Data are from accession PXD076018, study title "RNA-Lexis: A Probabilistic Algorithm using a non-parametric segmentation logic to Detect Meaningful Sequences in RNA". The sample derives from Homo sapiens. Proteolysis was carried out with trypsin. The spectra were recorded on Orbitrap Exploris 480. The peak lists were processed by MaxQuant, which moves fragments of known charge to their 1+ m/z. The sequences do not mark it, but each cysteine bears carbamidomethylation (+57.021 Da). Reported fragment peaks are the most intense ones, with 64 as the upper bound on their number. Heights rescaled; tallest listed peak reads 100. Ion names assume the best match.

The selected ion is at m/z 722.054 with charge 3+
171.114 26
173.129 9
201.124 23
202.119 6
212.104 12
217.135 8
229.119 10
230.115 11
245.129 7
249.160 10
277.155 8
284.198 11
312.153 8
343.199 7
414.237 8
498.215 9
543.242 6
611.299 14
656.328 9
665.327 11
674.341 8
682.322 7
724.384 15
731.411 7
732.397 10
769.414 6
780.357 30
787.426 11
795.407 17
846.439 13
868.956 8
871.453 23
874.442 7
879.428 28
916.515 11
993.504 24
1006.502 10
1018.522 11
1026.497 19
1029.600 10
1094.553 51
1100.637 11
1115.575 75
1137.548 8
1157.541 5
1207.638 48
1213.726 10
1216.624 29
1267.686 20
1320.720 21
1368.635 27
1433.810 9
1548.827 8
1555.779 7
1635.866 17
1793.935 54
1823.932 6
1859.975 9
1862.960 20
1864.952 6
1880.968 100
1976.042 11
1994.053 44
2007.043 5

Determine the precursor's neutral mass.
Neutral mass = 3 × (m/z − 1.00728) = 2163.140 Da.

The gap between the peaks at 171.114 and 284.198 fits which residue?
A residue mass of 113.084, that of leucine or isoleucine (L/I), matches the observed gap of 113.084.

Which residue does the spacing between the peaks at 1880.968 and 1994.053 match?
The gap is 113.085, which matches leucine or isoleucine (L/I), residue mass 113.084.

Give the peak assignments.
  731.411 y6
  846.439 y7 +D
  993.504 y8 +F
  1094.553 y9 +T
  1207.638 y10 +L
  1320.720 y11 +L
  1433.810 y12 +L
  1548.827 y13 +D
  1635.866 y14 +S
  868.956 y15 2+ +T
  1793.935 y16 +G
  1880.968 y17 +S
  1994.053 y18 +L
  171.114 b2 +GI
  284.198 b3 +L
  1862.960 y17-H2O
  1976.042 y18-H2O
  173.129 int(LS-CO)
  201.124 int(LS)
  229.119 int(DL)

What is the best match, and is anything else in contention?
GILSGTSDLLLTFDEAEVRK
Est. probability: 99%